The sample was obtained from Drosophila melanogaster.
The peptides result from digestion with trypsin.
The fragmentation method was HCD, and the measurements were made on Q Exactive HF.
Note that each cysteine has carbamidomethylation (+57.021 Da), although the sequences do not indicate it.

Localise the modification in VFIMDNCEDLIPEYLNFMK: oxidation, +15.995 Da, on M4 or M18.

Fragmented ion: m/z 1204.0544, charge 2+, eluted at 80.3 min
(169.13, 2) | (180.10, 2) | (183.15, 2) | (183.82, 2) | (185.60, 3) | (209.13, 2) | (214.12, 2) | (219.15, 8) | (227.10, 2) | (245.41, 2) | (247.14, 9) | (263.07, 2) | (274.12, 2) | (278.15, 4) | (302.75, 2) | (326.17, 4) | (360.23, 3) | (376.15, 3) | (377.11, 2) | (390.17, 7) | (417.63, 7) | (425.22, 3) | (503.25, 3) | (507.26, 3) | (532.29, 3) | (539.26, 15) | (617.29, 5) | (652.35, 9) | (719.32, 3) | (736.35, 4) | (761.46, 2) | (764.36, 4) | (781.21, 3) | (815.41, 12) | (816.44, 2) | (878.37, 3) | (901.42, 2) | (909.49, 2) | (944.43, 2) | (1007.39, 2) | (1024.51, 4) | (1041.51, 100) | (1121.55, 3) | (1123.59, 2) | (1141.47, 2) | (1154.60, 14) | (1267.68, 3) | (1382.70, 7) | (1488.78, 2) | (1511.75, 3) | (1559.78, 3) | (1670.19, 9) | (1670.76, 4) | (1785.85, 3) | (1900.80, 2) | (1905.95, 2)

y4 at 539.26, y8 at 1041.51 and y9 at 1154.60 will fit M4 but will not fit M18. VFIM[+15.9949]DNCEDLIPEYLNFMK, modified at M4.

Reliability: very high
Annotated peaks: a2 (219.15); PE internal (227.10); b2 (247.14); M[+15.9949]D internal (263.07); y2 (278.15); b3 (360.23); IM[+15.9949]D internal (376.15); PEY internal (390.17); y3 (425.22); b4 (507.26); y4 (539.26); PEYLN internal (617.29); y5 (652.35); b6-NH3 (719.32); PEYLNF internal (764.36); y6 (815.41); b7-H2O (878.37); b8-H2O (1007.39); y8 (1041.51); y9 (1154.60); y10 (1267.68); y11 (1382.70); y12 (1511.75)